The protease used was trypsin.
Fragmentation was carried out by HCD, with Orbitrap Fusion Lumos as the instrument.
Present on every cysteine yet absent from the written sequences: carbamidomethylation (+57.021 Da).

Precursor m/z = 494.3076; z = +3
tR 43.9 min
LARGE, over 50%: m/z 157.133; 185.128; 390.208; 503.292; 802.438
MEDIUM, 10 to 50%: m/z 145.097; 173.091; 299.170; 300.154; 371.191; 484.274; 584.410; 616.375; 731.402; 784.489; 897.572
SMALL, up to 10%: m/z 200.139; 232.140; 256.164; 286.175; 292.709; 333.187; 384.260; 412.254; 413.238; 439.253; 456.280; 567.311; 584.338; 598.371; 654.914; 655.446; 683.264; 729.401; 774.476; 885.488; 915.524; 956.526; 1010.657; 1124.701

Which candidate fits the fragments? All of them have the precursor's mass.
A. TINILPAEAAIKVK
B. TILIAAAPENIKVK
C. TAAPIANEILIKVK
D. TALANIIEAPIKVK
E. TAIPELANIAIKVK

Option D: TALANIIEAPIKVK. Tally of matched b and y ions: 0 for A, 0 for B, 2 for C, 12 for D and 4 for E.

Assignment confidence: 99%
Matched peaks: 145.097 a2 | 784.489 y7 | 897.572 y8 | 173.091 b2 | 584.410 y5 | 655.446 y6 | 654.914 y12^2 | 598.371 y11^2 | 584.338 b6 | 292.709 y5^2 | 567.311 b6-NH3 | 286.175 b3 | 1010.657 y9 | 1124.701 y10
Another precursor seems to contribute: ALADLLGTGR (2+, m/z 493.79): 185.128 b2 | 232.140 y2 | 256.164 b3 | 333.187 y3 | 371.191 b4 | 390.208 y4 | 484.274 b5 | 503.292 y5 | 616.375 y6 | 731.402 y7 | 802.438 y8 | 915.524 y9